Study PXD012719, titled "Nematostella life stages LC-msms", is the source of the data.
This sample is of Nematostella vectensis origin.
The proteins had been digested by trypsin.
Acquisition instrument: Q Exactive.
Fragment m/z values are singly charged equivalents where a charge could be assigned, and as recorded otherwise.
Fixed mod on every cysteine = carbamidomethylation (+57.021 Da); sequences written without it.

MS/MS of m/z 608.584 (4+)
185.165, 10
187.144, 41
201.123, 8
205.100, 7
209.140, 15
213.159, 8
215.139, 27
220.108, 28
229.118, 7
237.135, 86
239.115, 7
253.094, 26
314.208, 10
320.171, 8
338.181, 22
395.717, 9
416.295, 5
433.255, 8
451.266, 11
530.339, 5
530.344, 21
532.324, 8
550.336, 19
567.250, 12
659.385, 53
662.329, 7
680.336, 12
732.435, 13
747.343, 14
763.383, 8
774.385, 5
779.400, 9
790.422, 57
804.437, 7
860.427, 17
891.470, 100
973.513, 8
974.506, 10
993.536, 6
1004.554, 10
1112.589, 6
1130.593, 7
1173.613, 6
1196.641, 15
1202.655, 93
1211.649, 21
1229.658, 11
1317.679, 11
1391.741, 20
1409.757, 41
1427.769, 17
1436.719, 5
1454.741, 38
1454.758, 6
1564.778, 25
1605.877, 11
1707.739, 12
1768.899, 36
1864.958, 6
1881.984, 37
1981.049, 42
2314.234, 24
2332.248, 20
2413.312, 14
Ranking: {"VHTIVISVQHDPTITMENLRK": "almost certain"}
Modifications: none; Backbone bonds with an ion: 15 of 20; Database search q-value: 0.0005; Protein: S-adenosylmethionine synthase (NEMVEDRAFT_v1g237177, A7SEP5); Residues: 213-233; Taxon: Nematostella vectensis; Observed mass: 2430.307 Da; Order not fixed by the main ion series: S7-Q9, P12-T13, L19-K21
Ions assigned:
416.295  y3 +LRK
530.339  y4 +N
659.385  y5 +E
790.422  y6 +M
395.717  y6 2+
891.470  y7 +T
1004.554  y8 +I
1202.655  y10 +PT
1317.679  y11 +D
1454.741  y12 +H
1768.899  y15 +SVQ
1881.984  y16 +I
1981.049  y17 +V
2332.248  y20 +HTI
237.135  b2 +VH
338.181  b3 +T
451.266  b4 +I
550.336  b5 +V
1229.658  b11
1427.769  b13 +PT
1436.719  y12-H2O
1564.778  y13-H2O
1864.958  y16-NH3
2314.234  y20-H2O
320.171  b3-H2O
433.255  b4-H2O
532.324  b5-H2O
732.435  b7-H2O
1211.649  b11-H2O
1409.757  b13-H2O
209.140  a2
185.165  int. IV-CO
187.144  int. TI-CO
201.123  int. IS
213.159  int. IV
215.139  int. TI
239.115  int. HT
253.094  int. HD
314.208  int. TIV